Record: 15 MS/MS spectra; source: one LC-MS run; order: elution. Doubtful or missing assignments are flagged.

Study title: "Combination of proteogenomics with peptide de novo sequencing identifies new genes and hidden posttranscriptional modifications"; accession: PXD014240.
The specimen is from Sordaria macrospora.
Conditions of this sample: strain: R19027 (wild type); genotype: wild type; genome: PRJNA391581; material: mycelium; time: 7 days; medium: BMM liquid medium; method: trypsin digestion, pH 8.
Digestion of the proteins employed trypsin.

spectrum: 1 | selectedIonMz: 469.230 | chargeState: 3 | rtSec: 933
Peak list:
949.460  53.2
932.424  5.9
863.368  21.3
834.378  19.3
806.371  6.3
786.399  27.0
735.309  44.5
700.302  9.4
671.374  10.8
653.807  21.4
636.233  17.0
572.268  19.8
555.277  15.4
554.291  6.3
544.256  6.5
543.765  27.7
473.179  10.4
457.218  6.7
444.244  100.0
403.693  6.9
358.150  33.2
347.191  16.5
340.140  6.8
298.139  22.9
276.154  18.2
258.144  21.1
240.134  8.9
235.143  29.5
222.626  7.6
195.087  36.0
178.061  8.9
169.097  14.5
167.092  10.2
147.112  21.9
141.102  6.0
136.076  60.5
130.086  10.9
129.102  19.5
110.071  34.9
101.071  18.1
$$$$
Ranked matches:
* VYGHYDVQPAEK (high, 99%)
Matched peaks: [(101.071, "Imm-Q"), (110.071, "Imm-H"), (129.102, "y1-H2O"), (130.086, "y1-NH3"), (136.076, "Imm-Y"), (141.102, "int(PA-CO)"), (147.112, "y1"), (167.092, "int(GH-CO)"), (169.097, "int(PA)"), (195.087, "int(GH)"), (222.626, "y4^2"), (235.143, "a2"), (258.144, "y2-H2O"), (276.154, "y2"), (298.139, "int(PAE)"), (347.191, "y3"), (358.150, "int(YGH)"), (444.244, "y4"), (457.218, "b4"), (473.179, "int(GHYD)"), (543.765, "y9^2"), (554.291, "y5-H2O"), (555.277, "y5-NH3"), (572.268, "y10^2"), (653.807, "y11^2"), (671.374, "y6"), (735.309, "b6"), (786.399, "y7"), (834.378, "b7"), (949.460, "y8")]

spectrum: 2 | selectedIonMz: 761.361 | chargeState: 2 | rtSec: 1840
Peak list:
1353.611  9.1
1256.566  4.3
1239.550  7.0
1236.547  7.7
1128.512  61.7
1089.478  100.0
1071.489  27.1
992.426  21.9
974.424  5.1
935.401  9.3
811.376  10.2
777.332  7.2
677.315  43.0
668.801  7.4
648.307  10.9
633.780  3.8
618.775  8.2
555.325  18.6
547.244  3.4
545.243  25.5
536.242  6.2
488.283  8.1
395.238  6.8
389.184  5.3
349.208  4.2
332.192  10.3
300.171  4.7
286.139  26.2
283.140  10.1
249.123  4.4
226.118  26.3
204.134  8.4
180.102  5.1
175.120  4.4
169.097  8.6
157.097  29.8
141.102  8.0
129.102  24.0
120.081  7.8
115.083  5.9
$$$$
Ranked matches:
* PAPQGPYYC(cam)GVGAGK (high, 99%)
Matched peaks: [(129.102, "y1-H2O"), (141.102, "a2"), (169.097, "b2"), (204.134, "y2"), (283.140, "int(PQG)"), (332.192, "y4"), (488.283, "y6"), (536.242, "y10^2"), (648.307, "y7"), (668.801, "y13-NH3^2"), (677.315, "y13^2"), (811.376, "y8"), (974.424, "y9"), (1071.489, "y10"), (1128.512, "y11"), (1239.550, "y12-NH3"), (1256.566, "y12"), (1353.611, "y13")]

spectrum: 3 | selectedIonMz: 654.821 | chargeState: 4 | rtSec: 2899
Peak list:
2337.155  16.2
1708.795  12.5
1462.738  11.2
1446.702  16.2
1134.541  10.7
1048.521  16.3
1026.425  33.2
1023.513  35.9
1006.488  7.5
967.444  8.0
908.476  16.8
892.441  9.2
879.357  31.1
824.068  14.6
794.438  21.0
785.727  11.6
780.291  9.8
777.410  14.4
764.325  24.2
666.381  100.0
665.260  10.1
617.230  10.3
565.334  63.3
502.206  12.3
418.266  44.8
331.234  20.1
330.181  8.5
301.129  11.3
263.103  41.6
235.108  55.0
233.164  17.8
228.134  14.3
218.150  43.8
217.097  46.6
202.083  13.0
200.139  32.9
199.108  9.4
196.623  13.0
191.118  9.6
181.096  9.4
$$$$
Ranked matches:
* FDSNYHYVKPTLQDNQTFSLAK (fairly high, 90%)
Matched peaks: [(181.096, "int(PT-H2O)"), (199.108, "int(PT)"), (200.139, "y2-H2O"), (202.083, "int(SN)"), (218.150, "y2"), (235.108, "a2"), (263.103, "b2"), (301.129, "int(YH)"), (331.234, "y3"), (418.266, "y4"), (502.206, "int(SNYH)"), (565.334, "y5"), (666.381, "y6"), (777.410, "y7-NH3"), (794.438, "y7"), (824.068, "b21^3"), (908.476, "y8"), (967.444, "b16-NH3^2"), (1006.488, "y9-NH3"), (1023.513, "y9"), (1026.425, "b8"), (1134.541, "y10-NH3"), (1462.738, "y13"), (1708.795, "b14"), (2337.155, "y20-NH3")]

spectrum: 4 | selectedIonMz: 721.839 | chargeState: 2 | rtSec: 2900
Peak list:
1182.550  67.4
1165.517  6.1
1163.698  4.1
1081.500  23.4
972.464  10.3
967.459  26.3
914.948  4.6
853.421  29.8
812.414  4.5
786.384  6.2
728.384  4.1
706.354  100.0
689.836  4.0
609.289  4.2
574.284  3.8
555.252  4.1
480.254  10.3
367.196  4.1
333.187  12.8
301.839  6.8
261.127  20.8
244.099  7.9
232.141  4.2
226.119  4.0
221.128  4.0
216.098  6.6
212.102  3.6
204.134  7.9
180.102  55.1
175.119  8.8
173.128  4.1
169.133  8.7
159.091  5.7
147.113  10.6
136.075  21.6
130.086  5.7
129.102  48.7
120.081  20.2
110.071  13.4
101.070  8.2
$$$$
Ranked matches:
* LM(ox)TNNFPEFTGR (high, 99%)
Matched peaks: [(120.081, "Imm-F"), (175.119, "y1"), (216.098, "int(TN)"), (232.141, "y2"), (261.127, "b2"), (333.187, "y3"), (480.254, "y4"), (609.289, "y5"), (689.836, "parent-CH4SO^2"), (706.354, "y6"), (853.421, "y7"), (967.459, "y8"), (1081.500, "y9"), (1165.517, "y10-NH3"), (1182.550, "y10")]

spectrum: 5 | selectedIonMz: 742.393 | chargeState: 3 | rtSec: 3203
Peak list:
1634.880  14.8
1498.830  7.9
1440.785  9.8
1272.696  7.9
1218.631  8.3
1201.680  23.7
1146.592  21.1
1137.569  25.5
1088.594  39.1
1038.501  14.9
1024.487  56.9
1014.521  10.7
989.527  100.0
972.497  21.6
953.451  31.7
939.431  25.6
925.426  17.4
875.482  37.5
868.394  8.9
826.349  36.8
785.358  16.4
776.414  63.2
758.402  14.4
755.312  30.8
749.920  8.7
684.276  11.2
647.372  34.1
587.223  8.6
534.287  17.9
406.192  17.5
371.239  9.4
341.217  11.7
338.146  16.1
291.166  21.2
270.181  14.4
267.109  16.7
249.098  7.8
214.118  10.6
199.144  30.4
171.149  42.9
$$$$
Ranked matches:
* VVAAVC(triox)HGPAALVNVELKDGSK (fairly high, 85%)
* anything else (very low, 15%)
Matched peaks: [(171.149, "a2"), (199.144, "b2"), (214.118, "int(VN)"), (270.181, "b3"), (291.166, "y3"), (341.217, "b4"), (406.192, "y4"), (534.287, "y5"), (647.372, "y6"), (758.402, "y7-H2O"), (776.414, "y7"), (785.358, "b8"), (875.482, "y8"), (953.451, "b10"), (972.497, "y9-NH3"), (989.527, "y9"), (1024.487, "b11"), (1088.594, "y10"), (1137.569, "b12"), (1201.680, "y11"), (1218.631, "b13-H2O"), (1634.880, "y16")]

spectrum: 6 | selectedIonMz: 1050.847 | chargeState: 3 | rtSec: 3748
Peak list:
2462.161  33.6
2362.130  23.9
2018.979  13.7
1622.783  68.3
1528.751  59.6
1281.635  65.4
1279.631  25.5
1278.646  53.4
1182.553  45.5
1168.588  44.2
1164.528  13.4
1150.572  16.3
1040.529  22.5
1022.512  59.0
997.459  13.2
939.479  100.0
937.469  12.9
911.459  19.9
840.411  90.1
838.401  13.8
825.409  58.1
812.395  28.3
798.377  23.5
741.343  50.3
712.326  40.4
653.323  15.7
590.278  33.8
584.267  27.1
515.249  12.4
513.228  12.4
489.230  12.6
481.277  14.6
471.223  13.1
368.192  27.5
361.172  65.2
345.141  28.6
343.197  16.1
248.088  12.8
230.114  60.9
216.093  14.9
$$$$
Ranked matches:
* SAGEPAAQIGDGQVQNVPAKEGEEVVTQIGDG (fairly high, 90%)
Matched peaks: [(230.114, "int(TQ)"), (248.088, "y3"), (343.197, "int(TQI)"), (345.141, "b4"), (361.172, "y4"), (368.192, "int(PAAQ)"), (471.223, "y5-H2O"), (481.277, "int(PAAQI)"), (489.230, "y5"), (513.228, "b6"), (584.267, "b7"), (590.278, "y6"), (712.326, "b8"), (825.409, "b9"), (997.459, "b11"), (1164.528, "b13-H2O"), (1528.751, "y15"), (1622.783, "b17"), (2462.161, "b25")]

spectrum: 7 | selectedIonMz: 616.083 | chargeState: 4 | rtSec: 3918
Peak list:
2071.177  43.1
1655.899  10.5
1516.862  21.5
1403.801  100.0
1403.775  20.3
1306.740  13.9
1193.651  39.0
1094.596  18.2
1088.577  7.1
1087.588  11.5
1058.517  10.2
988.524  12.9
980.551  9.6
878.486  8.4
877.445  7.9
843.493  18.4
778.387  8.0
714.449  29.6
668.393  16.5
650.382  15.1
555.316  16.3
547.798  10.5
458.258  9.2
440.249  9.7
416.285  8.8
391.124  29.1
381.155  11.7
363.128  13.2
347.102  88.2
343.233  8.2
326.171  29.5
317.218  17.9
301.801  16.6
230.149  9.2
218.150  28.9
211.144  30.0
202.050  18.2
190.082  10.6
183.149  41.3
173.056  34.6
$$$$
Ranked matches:
* GDW(diox)PLDTKLPLVGGHEGAGIVVAK (fairly high, 90%)
Matched peaks: [(173.056, "b2"), (183.149, "int(PL-CO)"), (211.144, "int(PL)"), (218.150, "y2"), (230.149, "int(TK)"), (317.218, "y3"), (326.171, "int(PLD)"), (343.233, "int(TKL)"), (363.128, "a3"), (391.124, "b3"), (416.285, "y4"), (458.258, "int(LDTK)"), (547.798, "y12^2"), (555.316, "int(PLDTK)"), (668.393, "int(PLDTKL)"), (714.449, "y8"), (843.493, "y9"), (980.551, "y10"), (1058.517, "b9"), (1094.596, "y12"), (1193.651, "y13"), (1306.740, "y14"), (1403.801, "y15"), (1516.862, "y16"), (2071.177, "y21")]

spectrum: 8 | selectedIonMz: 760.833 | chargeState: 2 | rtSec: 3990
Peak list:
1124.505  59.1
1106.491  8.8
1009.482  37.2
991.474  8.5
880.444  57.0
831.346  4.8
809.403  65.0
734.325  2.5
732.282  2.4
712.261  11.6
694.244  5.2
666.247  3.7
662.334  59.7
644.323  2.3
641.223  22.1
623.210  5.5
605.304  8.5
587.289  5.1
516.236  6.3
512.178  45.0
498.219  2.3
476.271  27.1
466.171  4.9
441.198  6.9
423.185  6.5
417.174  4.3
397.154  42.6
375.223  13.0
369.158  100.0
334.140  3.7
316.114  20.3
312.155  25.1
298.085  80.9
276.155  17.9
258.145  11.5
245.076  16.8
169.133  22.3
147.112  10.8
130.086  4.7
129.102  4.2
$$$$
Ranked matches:
* C(pyrocam)GPVDEAFGETVEK (medium, 70%)
* anything else (very low, 30%)
Matched peaks: [(129.102, "y1-H2O"), (130.086, "y1-NH3"), (147.112, "y1"), (245.076, "int(DE)"), (258.145, "y2-H2O"), (276.155, "y2"), (298.085, "b3"), (312.155, "int(PVD)"), (316.114, "int(DEA)"), (334.140, "int(FGE)"), (369.158, "a4"), (375.223, "y3"), (397.154, "b4"), (441.198, "int(PVDE)"), (476.271, "y4"), (512.178, "b5"), (623.210, "b6-H2O"), (641.223, "b6"), (644.323, "y6-H2O"), (662.334, "y6"), (694.244, "b7-H2O"), (712.261, "b7"), (809.403, "y7"), (880.444, "y8"), (991.474, "y9-H2O"), (1009.482, "y9"), (1106.491, "y10-H2O"), (1124.505, "y10")]

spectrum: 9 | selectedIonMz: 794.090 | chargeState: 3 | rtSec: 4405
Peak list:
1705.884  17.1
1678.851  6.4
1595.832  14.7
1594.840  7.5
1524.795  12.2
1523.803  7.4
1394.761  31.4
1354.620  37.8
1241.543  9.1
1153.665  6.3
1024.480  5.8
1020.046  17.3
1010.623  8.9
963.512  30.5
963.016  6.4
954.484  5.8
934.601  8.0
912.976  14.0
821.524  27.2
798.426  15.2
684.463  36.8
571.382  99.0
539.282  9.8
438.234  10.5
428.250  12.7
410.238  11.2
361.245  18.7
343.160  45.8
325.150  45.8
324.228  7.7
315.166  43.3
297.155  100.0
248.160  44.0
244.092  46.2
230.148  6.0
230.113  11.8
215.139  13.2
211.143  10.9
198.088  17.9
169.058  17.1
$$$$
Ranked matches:
* EGGVITTQAENQW(diox)LHLPLITK (fairly high, 85%)
* anything else (very low, 15%)
Matched peaks: [(169.058, "b2-H2O"), (211.143, "int(LP)"), (215.139, "int(IT)"), (230.113, "int(TQ)"), (230.148, "y2-H2O"), (244.092, "b3"), (248.160, "y2"), (315.166, "a4"), (324.228, "int(LPL)"), (325.150, "b4-H2O"), (343.160, "b4"), (361.245, "y3"), (438.234, "b5-H2O"), (539.282, "b6-H2O"), (571.382, "y5"), (684.463, "y6"), (821.524, "y7"), (934.601, "y8"), (954.484, "y16-NH3^2"), (963.016, "y16^2"), (1394.761, "y11"), (1523.803, "y12"), (1524.795, "y12 isotope"), (1594.840, "y13"), (1705.884, "y14-NH3")]

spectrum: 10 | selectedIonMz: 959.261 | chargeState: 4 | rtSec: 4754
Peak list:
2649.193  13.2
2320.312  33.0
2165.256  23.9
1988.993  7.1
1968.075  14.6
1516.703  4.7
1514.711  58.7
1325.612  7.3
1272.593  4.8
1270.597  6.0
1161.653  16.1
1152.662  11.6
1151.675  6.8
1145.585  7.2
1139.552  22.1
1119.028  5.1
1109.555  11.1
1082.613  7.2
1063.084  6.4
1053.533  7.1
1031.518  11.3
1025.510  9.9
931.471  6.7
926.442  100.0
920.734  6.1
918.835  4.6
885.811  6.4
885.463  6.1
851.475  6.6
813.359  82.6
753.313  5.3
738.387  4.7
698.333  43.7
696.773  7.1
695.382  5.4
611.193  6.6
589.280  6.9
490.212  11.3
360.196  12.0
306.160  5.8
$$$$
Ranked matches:
* GVPLYAHISDLAGTKKPYVLPVPFMNVLN(deam)GGSHAGGR (fairly high, 90%)
Matched peaks: [(360.196, "y4"), (490.212, "int(PFMN)"), (589.280, "int(PFMNV)"), (695.382, "int(PLYAHI)"), (698.333, "y8"), (738.387, "b7"), (813.359, "y9"), (851.475, "b8"), (926.442, "y10"), (1025.510, "y11"), (1053.533, "b10"), (1139.552, "y12"), (1270.597, "y13"), (1514.711, "y15"), (2320.312, "b22")]

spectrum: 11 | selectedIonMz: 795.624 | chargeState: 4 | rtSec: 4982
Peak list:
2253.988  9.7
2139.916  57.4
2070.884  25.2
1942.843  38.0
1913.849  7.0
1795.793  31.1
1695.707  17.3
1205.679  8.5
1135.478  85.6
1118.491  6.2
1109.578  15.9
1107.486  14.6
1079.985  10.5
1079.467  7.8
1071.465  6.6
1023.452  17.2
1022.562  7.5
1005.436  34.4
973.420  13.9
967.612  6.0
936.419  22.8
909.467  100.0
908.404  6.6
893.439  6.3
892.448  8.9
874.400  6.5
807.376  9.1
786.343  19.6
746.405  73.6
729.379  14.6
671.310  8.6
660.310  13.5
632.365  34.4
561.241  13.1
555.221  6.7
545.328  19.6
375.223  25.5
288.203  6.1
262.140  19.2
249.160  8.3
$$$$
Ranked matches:
* FDSALHDWYPPGHGDVFESLYNSGILDK (fairly high, 90%)
Matched peaks: [(262.140, "y2"), (375.223, "y3"), (545.328, "y5"), (561.241, "int(PPGHGD)"), (632.365, "y6"), (671.310, "b6"), (729.379, "y7-NH3"), (746.405, "y7"), (786.343, "b7"), (892.448, "y8-NH3"), (909.467, "y8"), (1022.562, "y9"), (1079.467, "b19^2"), (1107.486, "a9"), (1109.578, "y10"), (1135.478, "b9"), (1695.707, "b15"), (2070.884, "b18"), (2139.916, "b19-H2O")]

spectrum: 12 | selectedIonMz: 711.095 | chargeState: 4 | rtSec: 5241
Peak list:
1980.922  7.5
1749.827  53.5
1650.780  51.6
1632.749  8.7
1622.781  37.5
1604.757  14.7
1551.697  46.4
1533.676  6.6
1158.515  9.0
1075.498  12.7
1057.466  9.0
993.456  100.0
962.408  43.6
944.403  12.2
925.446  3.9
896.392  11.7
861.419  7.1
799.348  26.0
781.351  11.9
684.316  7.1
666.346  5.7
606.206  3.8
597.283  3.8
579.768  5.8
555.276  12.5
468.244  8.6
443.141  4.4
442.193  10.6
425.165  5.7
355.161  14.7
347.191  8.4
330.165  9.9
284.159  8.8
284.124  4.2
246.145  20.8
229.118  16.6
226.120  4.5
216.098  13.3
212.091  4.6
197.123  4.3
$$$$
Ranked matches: no reliable match

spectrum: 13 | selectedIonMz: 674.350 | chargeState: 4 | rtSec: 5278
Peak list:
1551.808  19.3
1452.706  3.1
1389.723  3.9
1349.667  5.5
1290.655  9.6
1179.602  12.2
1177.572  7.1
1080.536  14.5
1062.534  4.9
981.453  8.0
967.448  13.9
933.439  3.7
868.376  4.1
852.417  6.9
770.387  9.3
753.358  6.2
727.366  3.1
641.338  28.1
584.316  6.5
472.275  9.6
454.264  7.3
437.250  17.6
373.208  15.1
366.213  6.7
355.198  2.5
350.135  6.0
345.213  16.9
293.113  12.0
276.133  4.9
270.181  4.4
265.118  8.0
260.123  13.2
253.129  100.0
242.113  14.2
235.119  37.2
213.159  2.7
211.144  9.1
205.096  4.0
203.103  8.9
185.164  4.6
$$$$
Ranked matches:
* TTGIVLDSGDGVTHVVPIYEGFALPH (high, 99%)
Matched peaks: [(185.164, "int(IV-CO)"), (203.103, "b2"), (205.096, "int(GF)"), (211.144, "int(PI)"), (213.159, "int(IV)"), (235.119, "y2-H2O"), (242.113, "b3-H2O"), (253.129, "y2"), (260.123, "b3"), (265.118, "int(YE-CO)"), (270.181, "int(GIV)"), (276.133, "int(GFA)"), (293.113, "int(YE)"), (345.213, "a4"), (350.135, "int(YEG)"), (355.198, "b4-H2O"), (366.213, "y3"), (373.208, "b4"), (437.250, "y4"), (454.264, "b5-H2O"), (472.275, "b5"), (584.316, "y5"), (641.338, "y6"), (770.387, "y7"), (933.439, "y8"), (1551.808, "b16")]

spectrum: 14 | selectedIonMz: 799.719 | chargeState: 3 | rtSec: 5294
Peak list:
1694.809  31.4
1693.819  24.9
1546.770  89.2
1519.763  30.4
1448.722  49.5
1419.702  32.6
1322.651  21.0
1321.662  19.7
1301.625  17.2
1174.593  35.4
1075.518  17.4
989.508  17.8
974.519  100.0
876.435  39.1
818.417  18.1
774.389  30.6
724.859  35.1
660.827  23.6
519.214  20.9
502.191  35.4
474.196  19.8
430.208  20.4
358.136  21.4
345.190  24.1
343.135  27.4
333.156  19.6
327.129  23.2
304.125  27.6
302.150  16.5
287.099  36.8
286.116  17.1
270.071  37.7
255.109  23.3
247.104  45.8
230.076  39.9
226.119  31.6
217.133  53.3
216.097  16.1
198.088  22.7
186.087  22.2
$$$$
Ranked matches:
* AGPFGQLFRPDNFVFGQSGAGNN (fairly high, 90%)
Matched peaks: [(186.087, "int(GQ)"), (198.088, "int(QS-H2O)"), (216.097, "int(QS)"), (226.119, "b3"), (230.076, "y2-NH3"), (247.104, "y2"), (286.116, "y3-H2O"), (287.099, "y3-NH3"), (302.150, "int(GPF)"), (304.125, "y3"), (327.129, "int(PDN)"), (333.156, "int(FGQ)"), (358.136, "y4-NH3"), (430.208, "b5"), (474.196, "int(PDNF)"), (502.191, "y6-NH3"), (519.214, "y6"), (818.417, "b8"), (974.519, "b9"), (1546.770, "b14")]

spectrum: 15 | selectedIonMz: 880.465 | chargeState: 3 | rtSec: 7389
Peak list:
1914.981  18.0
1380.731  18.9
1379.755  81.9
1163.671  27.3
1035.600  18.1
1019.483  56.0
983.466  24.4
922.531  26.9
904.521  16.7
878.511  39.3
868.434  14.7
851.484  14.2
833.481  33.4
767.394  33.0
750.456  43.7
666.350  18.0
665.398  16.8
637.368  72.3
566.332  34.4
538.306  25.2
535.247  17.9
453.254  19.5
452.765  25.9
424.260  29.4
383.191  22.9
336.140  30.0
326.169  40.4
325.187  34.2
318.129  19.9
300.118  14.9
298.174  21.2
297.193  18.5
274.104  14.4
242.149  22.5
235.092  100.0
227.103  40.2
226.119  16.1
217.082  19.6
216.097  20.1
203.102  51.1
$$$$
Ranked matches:
* AGIPAGVVNVITALENTPEVGSTLTTD (fairly high, 90%)
Matched peaks: [(217.082, "y2-H2O"), (226.119, "int(PAG)"), (235.092, "y2"), (242.149, "b3"), (318.129, "y3-H2O"), (325.187, "int(PAGV)"), (326.169, "int(PEV)"), (336.140, "y3"), (383.191, "int(PEVG)"), (566.332, "b7"), (665.398, "b8"), (878.511, "b10"), (1019.483, "y10"), (1163.671, "b13")]